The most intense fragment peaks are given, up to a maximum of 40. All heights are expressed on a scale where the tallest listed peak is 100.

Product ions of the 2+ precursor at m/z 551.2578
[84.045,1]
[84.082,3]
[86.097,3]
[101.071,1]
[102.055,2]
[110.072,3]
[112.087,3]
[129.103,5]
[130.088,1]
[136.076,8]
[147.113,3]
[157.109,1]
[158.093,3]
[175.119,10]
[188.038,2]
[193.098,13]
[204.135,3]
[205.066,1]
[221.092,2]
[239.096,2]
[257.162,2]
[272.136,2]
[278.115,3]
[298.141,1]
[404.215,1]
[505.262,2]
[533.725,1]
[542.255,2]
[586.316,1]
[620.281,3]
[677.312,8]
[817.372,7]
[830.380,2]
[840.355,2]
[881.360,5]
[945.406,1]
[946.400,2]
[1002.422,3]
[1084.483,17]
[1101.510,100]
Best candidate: RDFNSYGSR [90%]
Modifications: none | Error: +1.0 ppm | Bonds covered: 4 of 8 | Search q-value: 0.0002 | Residues whose order the peaks leave open: F3-S5, Y6-S8
Matched peaks:
- immonium R-NH3, 112.087
- immonium Y, 136.076
- y1-H2O, 157.109
- y1-NH3, 158.093
- y1, 175.119
- b2, 272.136
- p-H2O++, 542.255
- b5, 620.281
- y7, 830.380
- y8, 945.406
- p, 1101.510

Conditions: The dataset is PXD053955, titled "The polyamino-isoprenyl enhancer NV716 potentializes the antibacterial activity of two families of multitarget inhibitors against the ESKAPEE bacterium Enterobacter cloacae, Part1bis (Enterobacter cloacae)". Organism: Enterobacter cloacae. Experimental condition: strain: ATCC 23355; material: cell lysate; extract: streptavidin enrichment of click-labelled proteins. The enzyme used for digestion was trypsin. Measurements were performed with Q Exactive Plus as the instrument. Where isotope peaks gave a fragment's charge, it was converted to its singly charged m/z.